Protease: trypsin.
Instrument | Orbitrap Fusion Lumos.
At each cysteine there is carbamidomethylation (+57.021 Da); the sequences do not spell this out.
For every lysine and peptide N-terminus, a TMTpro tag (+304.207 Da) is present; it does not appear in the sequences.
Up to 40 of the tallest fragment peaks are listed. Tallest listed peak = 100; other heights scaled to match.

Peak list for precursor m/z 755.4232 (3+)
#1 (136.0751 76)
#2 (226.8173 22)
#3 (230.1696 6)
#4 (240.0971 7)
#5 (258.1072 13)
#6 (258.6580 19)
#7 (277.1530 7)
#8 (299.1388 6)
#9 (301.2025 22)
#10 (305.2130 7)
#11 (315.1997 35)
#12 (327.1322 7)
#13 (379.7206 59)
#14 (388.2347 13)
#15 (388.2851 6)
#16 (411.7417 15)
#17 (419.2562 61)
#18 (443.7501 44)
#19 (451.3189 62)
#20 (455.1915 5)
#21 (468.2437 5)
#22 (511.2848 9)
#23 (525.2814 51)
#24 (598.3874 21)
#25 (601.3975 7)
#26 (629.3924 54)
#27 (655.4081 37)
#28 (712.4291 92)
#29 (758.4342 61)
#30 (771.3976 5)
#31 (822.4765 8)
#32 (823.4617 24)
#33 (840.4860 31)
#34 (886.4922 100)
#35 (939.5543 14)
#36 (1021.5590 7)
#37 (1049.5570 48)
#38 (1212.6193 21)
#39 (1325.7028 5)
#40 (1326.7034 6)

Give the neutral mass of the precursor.
It is 2263.248 Da, since (m/z − 1.00728) × 3 gives that value.

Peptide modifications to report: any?
Negative.

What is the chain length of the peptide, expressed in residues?
Number of residues: 14.

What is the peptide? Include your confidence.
{"NPLEQYYLVQGGFK": "99%"}

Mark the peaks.
886.4922: b5, 712.4291: y4, 136.0751: imm. Y, 451.3189: y1, 758.4342: b4, 419.2562: b1, 629.3924: b3, 1049.5570: b6, 655.4081: y3, 840.4860: y5, 823.4617: y5-NH3, 598.3874: y2, 1212.6193: b7, 939.5543: y6, 258.1072: int. EQ, 601.3975: a3, 240.0971: int. EQ-H2O, 305.2130: cleaved tag, 327.1322: int. YY, 277.1530: int. YL, 1021.5590: a6, 1326.7034: b8 iso1, 299.1388: int. YY-CO, 1325.7028: b8, 468.2437: int. PLEQ, 455.1915: int. QYY

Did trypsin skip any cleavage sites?
None present.

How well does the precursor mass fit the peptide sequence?
The m/z should be 755.4239 in theory, so the error is -0.9 ppm.